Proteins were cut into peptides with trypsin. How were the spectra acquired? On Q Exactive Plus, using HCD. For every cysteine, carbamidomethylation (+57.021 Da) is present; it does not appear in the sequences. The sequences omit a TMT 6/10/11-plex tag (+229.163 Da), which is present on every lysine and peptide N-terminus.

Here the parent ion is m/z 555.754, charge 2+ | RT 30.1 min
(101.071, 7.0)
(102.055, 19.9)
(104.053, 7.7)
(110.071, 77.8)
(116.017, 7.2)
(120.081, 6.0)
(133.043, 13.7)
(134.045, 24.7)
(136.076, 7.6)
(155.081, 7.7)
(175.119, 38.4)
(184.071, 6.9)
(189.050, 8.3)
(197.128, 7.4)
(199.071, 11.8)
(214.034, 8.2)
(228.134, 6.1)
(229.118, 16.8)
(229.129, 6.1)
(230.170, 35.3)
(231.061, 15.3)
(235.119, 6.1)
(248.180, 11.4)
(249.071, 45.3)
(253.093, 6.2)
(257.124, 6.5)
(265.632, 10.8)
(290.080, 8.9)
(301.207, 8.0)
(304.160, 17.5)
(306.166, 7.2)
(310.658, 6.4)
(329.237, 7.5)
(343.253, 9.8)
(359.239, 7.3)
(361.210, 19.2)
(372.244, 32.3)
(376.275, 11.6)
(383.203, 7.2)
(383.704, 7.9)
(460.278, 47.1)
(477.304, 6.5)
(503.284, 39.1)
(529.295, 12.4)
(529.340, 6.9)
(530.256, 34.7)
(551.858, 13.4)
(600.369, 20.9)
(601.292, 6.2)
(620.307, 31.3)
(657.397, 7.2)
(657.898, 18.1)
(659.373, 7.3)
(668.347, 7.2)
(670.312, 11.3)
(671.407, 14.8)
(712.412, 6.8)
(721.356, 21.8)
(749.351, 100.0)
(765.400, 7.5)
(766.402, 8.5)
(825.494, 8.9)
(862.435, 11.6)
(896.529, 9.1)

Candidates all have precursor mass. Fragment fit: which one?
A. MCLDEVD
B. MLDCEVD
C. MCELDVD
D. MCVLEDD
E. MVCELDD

E; MVCELDD. Matching the b and y ions to the spectrum gives 3 for A, 3 for B, 2 for C, 5 for D and 7 for E.

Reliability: firm, 99%
Labelled peaks:
749.35  b4
460.28  b2
249.07  y2
230.17  intact tag
620.31  b3
134.05  y1
721.36  a4
102.06  imm(E)
361.21  b1
231.06  y2-18
133.04  imm(C(cam))
862.44  b5
104.05  imm(M)